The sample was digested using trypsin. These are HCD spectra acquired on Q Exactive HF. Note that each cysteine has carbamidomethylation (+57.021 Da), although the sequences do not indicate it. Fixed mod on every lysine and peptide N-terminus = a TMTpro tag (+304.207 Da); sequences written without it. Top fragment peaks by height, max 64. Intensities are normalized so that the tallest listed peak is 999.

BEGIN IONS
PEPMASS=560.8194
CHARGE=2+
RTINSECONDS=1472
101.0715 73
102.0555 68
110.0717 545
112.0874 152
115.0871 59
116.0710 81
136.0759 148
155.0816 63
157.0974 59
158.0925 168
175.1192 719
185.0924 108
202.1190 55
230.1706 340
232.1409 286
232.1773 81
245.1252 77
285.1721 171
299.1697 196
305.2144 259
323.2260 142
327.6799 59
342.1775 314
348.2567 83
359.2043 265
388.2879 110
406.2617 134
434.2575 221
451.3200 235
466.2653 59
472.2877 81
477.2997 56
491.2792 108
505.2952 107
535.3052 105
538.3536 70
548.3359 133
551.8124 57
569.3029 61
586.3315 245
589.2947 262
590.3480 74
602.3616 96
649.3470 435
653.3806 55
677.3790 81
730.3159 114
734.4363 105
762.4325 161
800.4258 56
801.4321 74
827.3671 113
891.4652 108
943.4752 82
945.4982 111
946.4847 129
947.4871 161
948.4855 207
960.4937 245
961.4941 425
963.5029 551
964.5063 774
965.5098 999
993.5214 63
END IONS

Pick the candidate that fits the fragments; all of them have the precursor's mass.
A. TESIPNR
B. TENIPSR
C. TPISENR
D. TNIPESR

Option B.

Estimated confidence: confident, 98%
Peak labels:
y1: 175.1192
b3: 649.3470
y3-NH3: 342.1775
y3: 359.2043
cleaved tag: 305.2144
y5: 586.3315
y1-NH3: 158.0925
b4: 762.4325
imm(R-NH3): 112.0874
b1: 406.2617
b2: 535.3052
a4: 734.4363
y4: 472.2877
y2-NH3: 245.1252
imm(E): 102.0555
y5-NH3: 569.3029
precursor-H2O++: 551.8124